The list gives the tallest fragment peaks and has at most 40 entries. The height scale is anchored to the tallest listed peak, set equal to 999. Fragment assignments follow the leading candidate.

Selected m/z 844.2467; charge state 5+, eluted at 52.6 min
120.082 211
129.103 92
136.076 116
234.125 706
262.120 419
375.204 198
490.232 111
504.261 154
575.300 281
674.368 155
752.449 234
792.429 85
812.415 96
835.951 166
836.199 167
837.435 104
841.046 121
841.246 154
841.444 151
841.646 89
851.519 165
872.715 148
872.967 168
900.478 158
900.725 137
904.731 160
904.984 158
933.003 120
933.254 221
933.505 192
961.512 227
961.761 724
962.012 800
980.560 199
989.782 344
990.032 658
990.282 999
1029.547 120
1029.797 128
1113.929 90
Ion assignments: y6 at 752.449, y7 +V at 851.519, y8 +E at 980.560, y28+++ at 1113.929, b2 +NF at 262.120, b3 +I at 375.204, b4 +D at 490.232, a2 at 234.125, immonium F at 120.082
First choice: NFIDIQFPKWFHEGLSRHQAENLLMGKEVGFFIIR - 0.60; none of these - 0.40

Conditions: The sample under study is from Homo sapiens. The digestion used trypsin. Precursor fragmentation: HCD.